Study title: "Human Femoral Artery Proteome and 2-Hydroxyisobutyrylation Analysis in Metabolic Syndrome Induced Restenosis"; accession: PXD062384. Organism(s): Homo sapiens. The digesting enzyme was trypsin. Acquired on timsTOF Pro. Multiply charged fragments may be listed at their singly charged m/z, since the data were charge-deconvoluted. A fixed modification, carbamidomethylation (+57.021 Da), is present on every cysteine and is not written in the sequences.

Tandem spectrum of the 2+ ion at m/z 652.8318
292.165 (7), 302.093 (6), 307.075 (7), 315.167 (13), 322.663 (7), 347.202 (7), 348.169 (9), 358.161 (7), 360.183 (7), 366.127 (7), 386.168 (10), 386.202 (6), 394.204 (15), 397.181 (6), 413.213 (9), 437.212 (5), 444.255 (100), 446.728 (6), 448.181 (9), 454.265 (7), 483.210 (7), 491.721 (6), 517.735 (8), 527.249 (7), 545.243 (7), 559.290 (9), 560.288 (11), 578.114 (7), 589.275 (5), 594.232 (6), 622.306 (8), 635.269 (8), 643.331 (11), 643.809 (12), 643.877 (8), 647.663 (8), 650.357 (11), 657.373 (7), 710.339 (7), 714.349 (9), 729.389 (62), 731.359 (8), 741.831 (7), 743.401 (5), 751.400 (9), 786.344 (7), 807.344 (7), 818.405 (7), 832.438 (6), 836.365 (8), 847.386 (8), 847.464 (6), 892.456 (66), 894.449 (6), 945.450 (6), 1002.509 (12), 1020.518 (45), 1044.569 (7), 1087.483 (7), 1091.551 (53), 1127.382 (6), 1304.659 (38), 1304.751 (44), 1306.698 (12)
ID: NVAQYGLDPATR, firm
Chemical formula: C56H89N17O19 | Monoisotopic mass: 1303.6521 Da | Error: -2.3 ppm | Explained intensity: 48% | From protein: [F-actin]-monooxygenase MICAL1 (MICAL1, Q8TDZ2) | Taxon: Homo sapiens | Order not shown by the fragments: N1-V2, G6-L7, A10-R12
What each peak is:
292.165 7 ?
302.093 6 ?
307.075 7 ?
315.167 13 ?
322.663 7 ?
347.202 7 y3
348.169 9 ?
358.161 7 ?
360.183 7 ?
366.127 7 ?
386.168 10 ?
386.202 6 ?
394.204 15 ?
397.181 6 ?
413.213 9 b4
437.212 5 ?
444.255 100 y4
446.728 6 y8^2
448.181 9 ?
454.265 7 ?
483.210 7 ?
491.721 6 ?
517.735 8 ?
527.249 7 ?
545.243 7 ?
559.290 9 y5
560.288 11 ?
578.114 7 ?
589.275 5 ?
594.232 6 ?
622.306 8 ?
635.269 8 ?
643.331 11 ?
643.809 12 ?
643.877 8 ?
647.663 8 ?
650.357 11 ?
657.373 7 ?
710.339 7 ?
714.349 9 ?
729.389 62 y7
731.359 8 ?
741.831 7 ?
743.401 5 ?
751.400 9 ?
786.344 7 ?
807.344 7 ?
818.405 7 ?
832.438 6 ?
836.365 8 ?
847.386 8 ?
847.464 6 ?
892.456 66 y8
894.449 6 ?
945.450 6 ?
1002.509 12 y9-18
1020.518 45 y9
1044.569 7 ?
1087.483 7 ?
1091.551 53 y10
1127.382 6 ?
1304.659 38 precursor
1304.751 44 ?
1306.698 12 ?